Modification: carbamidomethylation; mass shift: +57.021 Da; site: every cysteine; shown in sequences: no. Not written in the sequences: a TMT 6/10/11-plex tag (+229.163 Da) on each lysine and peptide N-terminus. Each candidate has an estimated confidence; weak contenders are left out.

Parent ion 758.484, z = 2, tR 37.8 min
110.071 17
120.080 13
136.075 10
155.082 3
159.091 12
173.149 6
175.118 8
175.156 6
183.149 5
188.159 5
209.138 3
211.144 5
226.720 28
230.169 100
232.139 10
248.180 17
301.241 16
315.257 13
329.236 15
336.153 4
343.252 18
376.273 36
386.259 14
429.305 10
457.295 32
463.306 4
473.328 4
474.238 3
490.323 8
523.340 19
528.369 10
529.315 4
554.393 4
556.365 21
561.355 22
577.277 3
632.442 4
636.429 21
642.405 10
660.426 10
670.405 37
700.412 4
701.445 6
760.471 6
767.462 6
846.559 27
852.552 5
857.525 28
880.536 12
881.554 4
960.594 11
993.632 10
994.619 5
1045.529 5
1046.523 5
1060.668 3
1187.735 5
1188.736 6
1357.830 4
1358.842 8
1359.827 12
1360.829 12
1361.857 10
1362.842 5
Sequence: VGAVNPILFK [confident, 99%]
Molecular formula: C67[13C]8H124N14[15N]2O16; Share of listed intensity explained: 56%; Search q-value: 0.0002; Precursor neutral mass: 1514.953 Da
Peak assignments:
m/z 120.080: imm(F)
m/z 230.169: whole tag
m/z 301.241: a1+
m/z 329.236: b1+
m/z 376.273: y1+
m/z 386.259: b2+
m/z 429.305: a3+
m/z 457.295: b3+
m/z 523.340: y2+
m/z 528.369: a4+
m/z 556.365: b4+
m/z 636.429: y3+
m/z 642.405: a5+
m/z 670.405: b5+
m/z 767.462: b6+
m/z 846.559: y5+
m/z 852.552: a7+
m/z 880.536: b7+
m/z 881.554: b7+ isotope
m/z 960.594: y6+
m/z 993.632: b8+
m/z 1187.735: y9+
m/z 1188.736: y9+ isotope

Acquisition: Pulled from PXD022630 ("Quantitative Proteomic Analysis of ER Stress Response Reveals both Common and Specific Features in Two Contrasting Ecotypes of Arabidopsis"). The sample was prepared from Arabidopsis thaliana. The sample: material: whole seedlings. enzyme=trypsin. Instrument: Q Exactive, HCD.